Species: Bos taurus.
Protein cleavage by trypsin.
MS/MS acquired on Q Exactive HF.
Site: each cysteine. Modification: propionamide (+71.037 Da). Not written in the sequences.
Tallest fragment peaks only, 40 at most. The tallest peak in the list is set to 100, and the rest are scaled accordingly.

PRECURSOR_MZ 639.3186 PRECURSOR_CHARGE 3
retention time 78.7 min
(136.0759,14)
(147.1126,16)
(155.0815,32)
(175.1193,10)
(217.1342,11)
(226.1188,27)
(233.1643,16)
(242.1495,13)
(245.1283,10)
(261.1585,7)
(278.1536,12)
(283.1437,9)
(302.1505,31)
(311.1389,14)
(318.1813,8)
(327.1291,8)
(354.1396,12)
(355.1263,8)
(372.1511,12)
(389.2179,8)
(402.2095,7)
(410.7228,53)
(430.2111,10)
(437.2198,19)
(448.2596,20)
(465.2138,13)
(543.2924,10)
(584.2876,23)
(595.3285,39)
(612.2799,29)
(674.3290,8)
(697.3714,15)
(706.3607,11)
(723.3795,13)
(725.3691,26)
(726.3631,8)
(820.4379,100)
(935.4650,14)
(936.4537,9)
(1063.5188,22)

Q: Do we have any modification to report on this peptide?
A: None.

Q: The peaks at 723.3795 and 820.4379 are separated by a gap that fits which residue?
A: A gap of 97.0584 fits proline (P), residue mass 97.0528.

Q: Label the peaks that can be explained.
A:
mz,ion
147.11,y1+
278.15,y2+
448.26,y4+
595.33,y5+
723.38,y6+
820.44,y7+
410.72,y7++
935.47,y8+
1063.52,y10+
726.36,y13++
155.08,b2+
302.15,b3+
465.21,b4+
612.28,b5+
725.37,b6+
706.36,y6-NH3+
402.21,y7-NH3++
437.22,a4+
584.29,a5+
697.37,a6+
217.13,int. PF-CO
226.12,int. PQ
233.16,int. FI-CO
242.15,int. IQ
245.13,int. PF
261.16,int. FI
283.14,int. FY-CO
311.14,int. FY
318.18,int. FGL
372.15,int. QGAD
389.22,int. FIQ
430.21,int. PQFG
543.29,int. PQFGL
674.33,int. PQFGLM
136.08,Y immonium

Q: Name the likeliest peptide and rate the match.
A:
1. GPFYFIQGADPQFGLMK (99%)

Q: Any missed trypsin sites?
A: No, none.